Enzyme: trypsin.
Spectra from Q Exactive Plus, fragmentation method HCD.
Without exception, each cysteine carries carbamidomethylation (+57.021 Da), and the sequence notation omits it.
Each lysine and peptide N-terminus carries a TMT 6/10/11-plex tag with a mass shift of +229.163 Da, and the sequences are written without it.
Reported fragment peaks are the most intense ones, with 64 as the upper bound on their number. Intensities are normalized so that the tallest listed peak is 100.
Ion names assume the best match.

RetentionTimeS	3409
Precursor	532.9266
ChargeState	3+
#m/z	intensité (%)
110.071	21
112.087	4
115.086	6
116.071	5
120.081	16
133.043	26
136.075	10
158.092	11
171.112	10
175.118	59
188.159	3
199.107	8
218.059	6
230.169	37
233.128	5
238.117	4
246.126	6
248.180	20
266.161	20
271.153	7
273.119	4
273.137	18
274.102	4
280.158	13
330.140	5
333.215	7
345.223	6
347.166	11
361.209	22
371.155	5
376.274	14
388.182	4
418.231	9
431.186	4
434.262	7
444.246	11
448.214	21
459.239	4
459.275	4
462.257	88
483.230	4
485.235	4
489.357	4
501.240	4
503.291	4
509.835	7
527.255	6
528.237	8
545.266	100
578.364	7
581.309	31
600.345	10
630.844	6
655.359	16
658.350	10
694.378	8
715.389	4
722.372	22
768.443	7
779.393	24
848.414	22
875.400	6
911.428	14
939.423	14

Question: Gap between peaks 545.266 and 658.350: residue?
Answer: The distance between the peaks is 113.084, which fits the residue mass of leucine or isoleucine (L/I), 113.084.

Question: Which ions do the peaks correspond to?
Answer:
112.087 imm. R-17
133.043 imm. C(cam)
136.075 imm. Y
158.092 y1-17
171.112 int(TP-28)
175.118 y1
199.107 int(TP)
218.059 int(GC)
230.169 cleaved tag
273.119 y2-17
273.137 y5^2
274.102 int(TGD)
330.140 y3-17
333.215 a1
347.166 y3
361.209 b1
371.155 int(PTGD)
431.186 y4-17
434.262 a2
444.246 b2-18
448.214 y4
462.257 b2
527.255 precursor-17^3
528.237 y5-17
545.266 y5
658.350 y6
694.378 a4
722.372 b4
779.393 b5
875.400 y8
911.428 a6
939.423 b6

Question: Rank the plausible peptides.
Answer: MTPYGCLPTGDR (high)

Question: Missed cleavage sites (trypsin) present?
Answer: Zero.

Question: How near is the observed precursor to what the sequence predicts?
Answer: The error is -3.7 ppm, given a calculated m/z of 532.9286.

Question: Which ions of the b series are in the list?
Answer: b1, b2, b4, b5 and b6.